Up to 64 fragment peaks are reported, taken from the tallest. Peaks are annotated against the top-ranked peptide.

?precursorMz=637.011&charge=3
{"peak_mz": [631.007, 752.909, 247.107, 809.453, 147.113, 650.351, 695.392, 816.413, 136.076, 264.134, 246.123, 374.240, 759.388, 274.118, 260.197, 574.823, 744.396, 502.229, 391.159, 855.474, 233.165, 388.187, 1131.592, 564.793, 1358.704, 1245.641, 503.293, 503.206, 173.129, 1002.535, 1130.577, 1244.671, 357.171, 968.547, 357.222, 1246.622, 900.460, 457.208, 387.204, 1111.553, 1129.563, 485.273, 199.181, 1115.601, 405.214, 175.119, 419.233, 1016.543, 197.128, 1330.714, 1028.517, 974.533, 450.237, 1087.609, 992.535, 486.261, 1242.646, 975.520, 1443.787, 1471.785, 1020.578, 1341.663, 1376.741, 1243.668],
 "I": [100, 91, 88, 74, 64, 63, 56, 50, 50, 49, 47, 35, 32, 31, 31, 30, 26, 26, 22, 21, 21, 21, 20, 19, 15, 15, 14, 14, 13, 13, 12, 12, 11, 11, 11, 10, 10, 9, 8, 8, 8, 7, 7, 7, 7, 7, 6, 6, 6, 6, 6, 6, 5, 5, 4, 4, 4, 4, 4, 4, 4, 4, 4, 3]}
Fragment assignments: 136.08 (imm(Y)), 147.11 (y1), 260.20 (y2), 264.13 (a2), 274.12 (b2-H2O), 374.24 (y3), 387.20 (b3-H2O), 388.19 (b3-NH3), 391.16 (int(FEN)), 405.21 (b3), 450.24 (b7-H2O²⁺), 485.27 (y4-H2O), 486.26 (y4-NH3), 502.23 (b4-H2O), 564.79 (b9-H2O²⁺), 574.82 (y9²⁺), 631.01 (precursor-H2O³⁺), 650.35 (y5), 695.39 (y11²⁺), 744.40 (y12-NH3²⁺), 752.91 (y12²⁺), 759.39 (b12-H2O²⁺), 809.45 (y13²⁺), 816.41 (b13-H2O²⁺), 900.46 (b7-NH3), 974.53 (y8-H2O), 975.52 (y8-NH3), 992.54 (y8), 1028.52 (b8-NH3), 1129.56 (b9-NH3), 1242.65 (b10-NH3)
Match: QYLDQIRQTIFENLK, probability 99%
Modified residues: none
Molecular formula: C86H137N23O26
Monoisotopic mass: 1908.0105 Da
Share of listed intensity explained: 68%
Bond coverage: 9 of 14
From protein: Histone deacetylase 3 (Hdac3, O88895)
Residues: 353-367
Protein's organism: Mus musculus
Observed mass: 1908.011 Da

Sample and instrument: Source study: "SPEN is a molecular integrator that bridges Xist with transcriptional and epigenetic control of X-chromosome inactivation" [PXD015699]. This sample is of Mus musculus origin. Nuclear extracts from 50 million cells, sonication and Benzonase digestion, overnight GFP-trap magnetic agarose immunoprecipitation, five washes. Experimental condition: material: nuclear extract; extract: GFP-trap immunoprecipitate. Digestion of the proteins employed trypsin. Measured on Q Exactive HF-X (HCD).